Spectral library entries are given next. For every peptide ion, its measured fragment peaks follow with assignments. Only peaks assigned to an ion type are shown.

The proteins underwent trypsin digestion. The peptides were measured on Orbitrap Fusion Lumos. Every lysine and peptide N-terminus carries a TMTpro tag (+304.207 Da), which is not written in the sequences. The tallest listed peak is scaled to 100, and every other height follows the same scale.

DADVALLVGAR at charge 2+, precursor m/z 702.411
[175.1188, 22] y(1)
[284.1965, 3] internal VAL
[286.1509, 13] y(3)-NH3
[303.1770, 9] y(3)
[305.2146, 6] whole tag
[385.2191, 8] y(4)-NH3
[402.2455, 11] y(4)
[420.2419, 26] b(1)
[491.2771, 5] b(2)
[498.3020, 3] y(5)-NH3
[515.3287, 10] y(5)
[606.3052, 40] b(3)
[628.4152, 6] y(6)
[693.4056, 11] parent-H2O++
[699.4482, 11] y(7)
[705.3711, 18] b(4)
[776.4105, 54] b(5)
[798.5191, 100] y(8)
[861.4974, 3] a(6)
[889.4941, 49] b(6)
[913.5460, 9] y(9)
[984.5828, 83] y(10)
[1002.5796, 26] b(7)
[1101.6482, 4] b(8)
[1158.6704, 4] b(9)
Match probability: 99%

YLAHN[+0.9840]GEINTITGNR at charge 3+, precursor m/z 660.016
[110.0711, 60] Imm-H
[253.0926, 10] internal HN[+0.9840]
[305.2160, 6] whole tag
[324.1303, 6] internal AHN[+0.9840]
[346.1838, 8] y(3)
[395.2325, 12] b(4)++
[430.2036, 6] y(4)-NH3
[447.2297, 19] y(4)
[452.7443, 22] b(5)++
[468.2765, 29] b(1)
[481.2569, 12] b(6)++
[536.7712, 8] b(7)-H2O++
[545.7776, 29] b(7)++
[553.3647, 8] a(2)
[560.3170, 11] y(5)
[581.3619, 46] b(2)
[624.4041, 10] a(3)
[652.3989, 100] b(3)
[775.4062, 36] y(7)
[888.4894, 14] y(8)
[1017.5286, 8] y(9)
[1074.5493, 39] y(10)
[1171.5720, 8] y(11)-H2O
[1172.5551, 10] y(11)-NH3
[1189.5751, 42] y(11)
[1326.6392, 6] y(12)
Match probability: 99%

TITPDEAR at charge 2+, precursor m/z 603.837
[175.1187, 28] y(1)
[229.1291, 9] y(2)-NH3
[246.1559, 71] y(2)
[305.2134, 7] whole tag
[314.1352, 6] internal TPD
[342.1279, 12] internal PDE
[358.1710, 7] y(3)-NH3
[375.1982, 100] y(3)
[406.2632, 23] b(1)
[413.1639, 10] internal PDEA
[519.3455, 21] b(2)
[570.2488, 25] y(5)-NH3
[587.2772, 26] y(5)
[594.8278, 13] parent-H2O++
[620.3943, 61] b(3)
[671.3000, 7] y(6)-NH3
[688.3242, 12] y(6)
[801.4089, 19] y(7)
[832.4696, 35] b(5)
[961.5181, 26] b(6)
Match probability: 99%